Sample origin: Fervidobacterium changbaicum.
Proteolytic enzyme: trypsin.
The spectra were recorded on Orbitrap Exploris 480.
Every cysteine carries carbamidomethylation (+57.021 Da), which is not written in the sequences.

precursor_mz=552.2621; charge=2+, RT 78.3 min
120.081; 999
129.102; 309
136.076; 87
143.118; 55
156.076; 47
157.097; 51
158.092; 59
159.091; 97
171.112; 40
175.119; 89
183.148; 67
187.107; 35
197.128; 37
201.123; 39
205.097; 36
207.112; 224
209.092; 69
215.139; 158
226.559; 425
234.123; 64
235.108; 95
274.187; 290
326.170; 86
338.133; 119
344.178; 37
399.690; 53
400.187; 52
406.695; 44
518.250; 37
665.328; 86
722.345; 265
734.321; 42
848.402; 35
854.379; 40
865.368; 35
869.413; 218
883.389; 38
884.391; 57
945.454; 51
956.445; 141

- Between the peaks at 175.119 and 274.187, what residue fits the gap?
  Gap of 99.068 observed, consistent with residue mass 99.068 for valine (V).

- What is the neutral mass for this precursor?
  1102.510 Da, calculated as (m/z − 1.00728) × 2.

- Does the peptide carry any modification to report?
  No.

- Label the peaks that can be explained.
  175.119: y1 +R, 274.187: y2 +V, 665.328: y5 +FED, 722.345: y6 +G, 869.413: y7 +F, 956.445: y8 +S, 235.108: b2 +FS, 158.092: y1-NH3, 207.112: a2, 205.097: int. FG, 120.081: imm. F

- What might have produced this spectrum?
  FSFGFEDVR
ID confidence: 99%
Could also be: -

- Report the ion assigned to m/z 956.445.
  m/z 956.445 is due to y8, that is, the last 8 residues (SFGFEDVR), charge 1+.

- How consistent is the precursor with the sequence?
  +1.2 ppm, based on a calculated m/z of 552.2615.